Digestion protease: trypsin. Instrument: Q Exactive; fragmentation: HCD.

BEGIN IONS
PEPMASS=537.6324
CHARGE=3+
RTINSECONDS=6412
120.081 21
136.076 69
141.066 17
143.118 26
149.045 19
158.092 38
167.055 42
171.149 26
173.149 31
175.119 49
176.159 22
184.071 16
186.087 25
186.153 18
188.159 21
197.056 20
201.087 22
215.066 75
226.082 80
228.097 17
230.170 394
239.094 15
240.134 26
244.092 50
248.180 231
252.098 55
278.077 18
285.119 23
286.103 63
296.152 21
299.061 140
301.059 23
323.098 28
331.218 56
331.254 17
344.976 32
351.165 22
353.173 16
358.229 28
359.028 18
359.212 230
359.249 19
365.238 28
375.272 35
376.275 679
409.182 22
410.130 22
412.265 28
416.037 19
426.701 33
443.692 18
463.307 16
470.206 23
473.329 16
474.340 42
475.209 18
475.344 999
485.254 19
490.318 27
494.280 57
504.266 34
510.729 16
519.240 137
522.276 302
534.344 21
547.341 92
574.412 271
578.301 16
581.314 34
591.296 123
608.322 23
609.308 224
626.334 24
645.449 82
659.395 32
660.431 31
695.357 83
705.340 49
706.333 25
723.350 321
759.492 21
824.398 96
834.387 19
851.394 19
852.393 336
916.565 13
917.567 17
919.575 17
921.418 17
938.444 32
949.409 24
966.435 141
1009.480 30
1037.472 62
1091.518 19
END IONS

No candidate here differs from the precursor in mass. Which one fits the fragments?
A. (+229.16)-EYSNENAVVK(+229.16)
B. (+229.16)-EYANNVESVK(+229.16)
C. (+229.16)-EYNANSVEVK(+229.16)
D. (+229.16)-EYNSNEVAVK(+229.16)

A, (+229.16)-EYSNENAVVK(+229.16). Matched b and y ions: 12 for A, 4 for B, 4 for C and 7 for D.

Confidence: near certain
Identified fragments: 136.076 [immonium Y] | 158.092 [NA-28 internal] | 186.087 [NA internal] | 226.082 [NE-18 internal] | 230.170 [cleaved tag] | 244.092 [NE internal] | 331.218 [a1] | 359.212 [b1] | 359.249 [y1-17] | 376.275 [y1] | 475.344 [y2] | 494.280 [a2] | 504.266 [b2-18] | 522.276 [b2] | 574.412 [y3] | 581.314 [a3] | 591.296 [b3-18] | 609.308 [b3] | 645.449 [y4] | 695.357 [a4] | 705.340 [b4-18] | 723.350 [b4] | 759.492 [y5] | 824.398 [a5] | 834.387 [b5-18] | 852.393 [b5] | 938.444 [a6] | 949.409 [b6-17] | 966.435 [b6] | 1009.480 [a7] | 1037.472 [b7]